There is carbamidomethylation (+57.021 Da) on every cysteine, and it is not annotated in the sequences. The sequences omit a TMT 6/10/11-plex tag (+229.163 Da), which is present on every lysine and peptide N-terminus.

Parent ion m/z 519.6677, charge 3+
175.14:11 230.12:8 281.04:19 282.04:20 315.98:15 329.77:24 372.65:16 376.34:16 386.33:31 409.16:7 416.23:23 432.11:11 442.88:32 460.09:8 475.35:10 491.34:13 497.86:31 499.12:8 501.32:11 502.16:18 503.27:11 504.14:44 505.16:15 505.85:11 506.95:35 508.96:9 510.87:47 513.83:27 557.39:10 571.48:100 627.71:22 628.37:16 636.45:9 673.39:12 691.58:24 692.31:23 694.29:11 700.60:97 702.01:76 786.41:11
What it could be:
1. KALLQELQR, 0.99
Formula: C64[13C]8H127N17[15N]2O18 | Bonds covered: 7 of 8 | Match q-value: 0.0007 | Taxon: Homo sapiens | Observed mass: 1555.981 Da
Labelled peaks:
175.14 11 y1
230.12 8 unassigned
281.04 19 unassigned
282.04 20 unassigned
315.98 15 unassigned
329.77 24 b2^2+
372.65 16 unassigned
376.34 16 unassigned
386.33 31 b3^2+
409.16 7 unassigned
416.23 23 y3
432.11 11 unassigned
442.88 32 b4^2+
460.09 8 unassigned
475.35 10 unassigned
491.34 13 unassigned
497.86 31 b5-H2O^2+
499.12 8 unassigned
501.32 11 unassigned
502.16 18 unassigned
503.27 11 unassigned
504.14 44 unassigned
505.16 15 unassigned
505.85 11 unassigned
506.95 35 b5^2+
508.96 9 unassigned
510.87 47 unassigned
513.83 27 parent-H2O^3+
557.39 10 unassigned
571.48 100 b6^2+
627.71 22 unassigned
628.37 16 b7^2+
636.45 9 unassigned
673.39 12 y5
691.58 24 unassigned
692.31 23 b8^2+
694.29 11 unassigned
700.60 97 unassigned
702.01 76 unassigned
786.41 11 y6

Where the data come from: organism=Homo sapiens. Proteolysis: trypsin. Precursors were fragmented using CID; instrument: Orbitrap Fusion. MS2 resolution: low (0.5 m/z tolerance).